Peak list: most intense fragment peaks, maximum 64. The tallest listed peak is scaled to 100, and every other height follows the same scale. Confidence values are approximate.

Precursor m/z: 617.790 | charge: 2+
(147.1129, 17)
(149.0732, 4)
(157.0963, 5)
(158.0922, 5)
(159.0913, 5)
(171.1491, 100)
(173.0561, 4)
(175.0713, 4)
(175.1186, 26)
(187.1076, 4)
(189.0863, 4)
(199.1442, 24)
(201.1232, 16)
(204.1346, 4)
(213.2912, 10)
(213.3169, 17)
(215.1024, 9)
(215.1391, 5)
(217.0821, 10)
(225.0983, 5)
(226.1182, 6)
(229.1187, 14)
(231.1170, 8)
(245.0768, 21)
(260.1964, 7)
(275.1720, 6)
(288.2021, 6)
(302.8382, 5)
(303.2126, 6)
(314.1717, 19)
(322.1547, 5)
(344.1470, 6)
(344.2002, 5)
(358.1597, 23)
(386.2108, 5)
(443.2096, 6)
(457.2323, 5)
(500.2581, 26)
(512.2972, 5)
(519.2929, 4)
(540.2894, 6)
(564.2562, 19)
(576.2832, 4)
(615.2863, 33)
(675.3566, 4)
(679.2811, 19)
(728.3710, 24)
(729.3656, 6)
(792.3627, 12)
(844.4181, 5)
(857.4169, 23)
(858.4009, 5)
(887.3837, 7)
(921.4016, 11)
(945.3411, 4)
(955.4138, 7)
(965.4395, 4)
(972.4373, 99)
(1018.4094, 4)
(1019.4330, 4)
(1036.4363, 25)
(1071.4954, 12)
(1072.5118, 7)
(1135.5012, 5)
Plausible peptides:
- VVDELDNQM[Oxidation]R (confidence 99%)
Modifications: oxidation on M9 | Monoisotopic mass: 1233.5660 Da | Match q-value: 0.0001 | Protein's organism: Homo sapiens | Measured neutral mass: 1233.565 Da | Order not fixed by the main ion series: N7-Q8
Peak labels: 175.1186 (y1); 322.1547 (y2); 564.2562 (y4); 679.2811 (y5); 792.3627 (y6); 921.4016 (y7); 1036.4363 (y8); 1135.5012 (y9); 199.1442 (b2); 314.1717 (b3); 443.2096 (b4); 158.0922 (y1-NH3); 386.2108 (y3-CH4SO); 500.2581 (y4-CH4SO); 615.2863 (y5-CH4SO); 728.3710 (y6-CH4SO); 972.4373 (y8-CH4SO); 1018.4094 (y8-H2O); 171.1491 (a2); 344.1470 (int(VDE)); 358.1597 (int(DEL))

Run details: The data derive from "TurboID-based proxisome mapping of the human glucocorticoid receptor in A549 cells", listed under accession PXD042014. The sample is from Homo sapiens. The sample: strain: A549; material: cells; extract: streptavidin pull-down of biotinylated proteins. Proteolysis: trypsin. For these measurements the instrument was Q Exactive HF and fragmentation was done by HCD.